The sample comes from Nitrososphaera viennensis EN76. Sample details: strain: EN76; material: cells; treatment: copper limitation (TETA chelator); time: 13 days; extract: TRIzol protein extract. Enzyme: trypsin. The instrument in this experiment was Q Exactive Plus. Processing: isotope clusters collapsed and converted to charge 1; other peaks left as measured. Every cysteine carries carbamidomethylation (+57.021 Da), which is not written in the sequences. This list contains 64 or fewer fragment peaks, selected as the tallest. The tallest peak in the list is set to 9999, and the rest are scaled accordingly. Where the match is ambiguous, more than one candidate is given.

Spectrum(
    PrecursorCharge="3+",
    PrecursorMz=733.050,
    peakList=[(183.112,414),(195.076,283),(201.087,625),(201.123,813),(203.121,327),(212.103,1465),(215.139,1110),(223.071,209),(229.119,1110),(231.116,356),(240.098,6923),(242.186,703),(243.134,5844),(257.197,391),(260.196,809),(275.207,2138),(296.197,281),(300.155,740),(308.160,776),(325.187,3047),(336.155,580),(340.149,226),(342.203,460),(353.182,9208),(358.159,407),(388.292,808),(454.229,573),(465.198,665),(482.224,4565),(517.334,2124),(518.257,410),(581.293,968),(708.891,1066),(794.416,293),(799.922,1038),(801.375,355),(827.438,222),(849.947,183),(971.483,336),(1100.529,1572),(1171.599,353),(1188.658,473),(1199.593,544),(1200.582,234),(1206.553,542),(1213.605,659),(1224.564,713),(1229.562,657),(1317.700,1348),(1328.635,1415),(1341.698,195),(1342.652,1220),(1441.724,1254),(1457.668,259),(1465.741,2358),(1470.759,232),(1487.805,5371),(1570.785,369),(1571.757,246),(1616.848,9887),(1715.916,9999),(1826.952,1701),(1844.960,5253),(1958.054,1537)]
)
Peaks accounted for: 1715.916 is y15; 1616.848 is y14; 353.182 is b3; 240.098 is b2; 243.134 is int LE; 1487.805 is y13; 1844.960 is y16; 482.224 is b4; 325.187 is a3; 275.207 is y2; 517.334 is y4; 1826.952 is y16-18; 1958.054 is y17; 212.103 is a2; 1317.700 is y11; 215.139 is int LE-28; 229.119 is int EV; 708.891 is y12^2; 799.922 is y14-18^2; 581.293 is b5; 201.123 is int EV-28; 388.292 is y3; 300.155 is int VEA; 242.186 is int LK; 465.198 is b4-17; 201.087 is int EA; 336.155 is b3-17; 454.229 is a4; 1188.658 is y10; 342.203 is int LEV; 358.159 is int EVE; 257.197 is y2-18; 340.149 is int EVE-18; 223.071 is b2-17; 849.947 is y15-17^2
Assignment: (pyro)-QQLEVEAVETDRALDELKK 0.99
Modifications: cyclisation to pyroglutamate on the N-terminus
Calculated mass: 2196.1274 Da
Share of listed intensity explained: 83%
Bonds covered: 11 of 18
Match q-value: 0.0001
From protein: Prefoldin subunit beta (pfdB, A0A060HM00)
Neutral mass: 2196.128 Da